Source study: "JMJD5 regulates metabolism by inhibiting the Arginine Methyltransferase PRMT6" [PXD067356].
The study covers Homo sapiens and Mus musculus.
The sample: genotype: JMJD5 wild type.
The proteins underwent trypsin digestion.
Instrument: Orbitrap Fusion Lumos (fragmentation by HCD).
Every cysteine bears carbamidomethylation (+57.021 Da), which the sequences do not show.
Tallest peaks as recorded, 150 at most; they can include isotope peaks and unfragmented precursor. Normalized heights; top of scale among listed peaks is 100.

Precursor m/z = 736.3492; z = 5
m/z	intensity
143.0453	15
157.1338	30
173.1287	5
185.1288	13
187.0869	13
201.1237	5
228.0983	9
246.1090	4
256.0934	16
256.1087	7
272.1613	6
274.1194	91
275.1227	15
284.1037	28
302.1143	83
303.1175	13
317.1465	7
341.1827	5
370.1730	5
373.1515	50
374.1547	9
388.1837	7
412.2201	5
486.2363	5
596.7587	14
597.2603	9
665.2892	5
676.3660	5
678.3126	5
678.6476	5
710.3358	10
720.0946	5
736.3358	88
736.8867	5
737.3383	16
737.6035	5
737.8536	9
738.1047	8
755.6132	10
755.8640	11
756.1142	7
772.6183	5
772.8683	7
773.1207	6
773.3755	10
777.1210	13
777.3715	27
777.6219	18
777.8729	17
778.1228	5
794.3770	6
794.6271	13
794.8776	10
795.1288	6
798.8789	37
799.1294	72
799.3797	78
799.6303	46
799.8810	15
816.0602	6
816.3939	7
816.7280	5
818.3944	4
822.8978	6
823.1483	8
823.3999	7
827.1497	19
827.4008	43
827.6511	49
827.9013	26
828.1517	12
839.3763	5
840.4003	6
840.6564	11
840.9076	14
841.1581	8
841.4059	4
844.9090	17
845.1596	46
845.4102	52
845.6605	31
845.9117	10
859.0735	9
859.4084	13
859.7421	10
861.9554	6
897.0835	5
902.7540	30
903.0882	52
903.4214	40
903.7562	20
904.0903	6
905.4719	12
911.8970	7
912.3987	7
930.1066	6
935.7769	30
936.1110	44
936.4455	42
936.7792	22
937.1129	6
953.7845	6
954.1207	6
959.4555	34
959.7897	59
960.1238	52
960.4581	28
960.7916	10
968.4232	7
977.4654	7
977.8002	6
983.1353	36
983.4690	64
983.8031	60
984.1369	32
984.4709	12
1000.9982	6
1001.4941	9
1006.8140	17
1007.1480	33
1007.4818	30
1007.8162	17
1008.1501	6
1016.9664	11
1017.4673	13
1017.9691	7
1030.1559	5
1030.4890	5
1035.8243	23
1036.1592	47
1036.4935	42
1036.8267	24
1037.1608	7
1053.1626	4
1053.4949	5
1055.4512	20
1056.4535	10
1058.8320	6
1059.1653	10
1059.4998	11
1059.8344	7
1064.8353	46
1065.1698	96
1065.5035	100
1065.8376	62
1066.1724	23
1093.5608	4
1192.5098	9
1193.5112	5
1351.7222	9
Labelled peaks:
228.0983,int SSA-18
246.1090,int SSA
272.1613,int ALS
274.1194,a2
275.1227,a2 iso1
284.1037,b2-18
302.1143,b2
303.1175,b2 iso1
317.1465,int SSAA
373.1515,b3
374.1547,b3 iso1
486.2363,b4
596.7587,y12^2
597.2603,y12^2 iso1
665.2892,y13^2
678.3126,y20^3
678.6476,y20^3 iso1
710.3358,y8
816.0602,y23^3
816.3939,y23^3 iso1
816.7280,y23^3 iso2
823.3999,b15^2
839.3763,y9
859.0735,y24^3
859.4084,y24^3 iso1
859.7421,y24^3 iso2
902.7540,y25^3
903.0882,y25^3 iso1
903.4214,y25^3 iso2
903.7562,y25^3 iso3
911.8970,y18^2
912.3987,y18^2 iso1
935.7769,y26^3
936.1110,y26^3 iso1
936.4455,y26^3 iso2
936.7792,y26^3 iso3
959.4555,y27^3
959.7897,y27^3 iso1
960.1238,y27^3 iso2
960.4581,y27^3 iso3
968.4232,y10
983.1353,y28^3
983.4690,y28^3 iso1
983.8031,y28^3 iso2
984.1369,y28^3 iso3
1006.8140,y29^3
1007.1480,y29^3 iso1
1007.4818,y29^3 iso2
1007.8162,y29^3 iso3
1016.9664,y20^2
1017.4673,y20^2 iso1
1017.9691,y20^2 iso2
1035.8243,y30^3
1036.1592,y30^3 iso1
1036.4935,y30^3 iso2
1036.8267,y30^3 iso3
1055.4512,y11
1056.4535,y11 iso1
1064.8353,y31^3
1065.1698,y31^3 iso1
1065.5035,y31^3 iso2
1065.8376,y31^3 iso3
1192.5098,y12
1193.5112,y12 iso1
Putative IDs:
- DWALSSAAAVMEERKPLTTSGFHHSEEGTSSSGSK (confidence 0.99)
PTMs: none; Chemical formula: C155H241N45O57S; Theoretical neutral mass: 3676.7064 Da; Mass error: +0.9 ppm; Matched intensity: 58%; Backbone bonds with an ion: 19 of 34; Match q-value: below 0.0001; Source protein: Centrosomal protein of 170 kDa (CEP170, Q5SW79); Observed mass: 3676.710 Da; Order taken from the database: D1-W2, E13-K15, P16-L17, T18-F22, G28-K35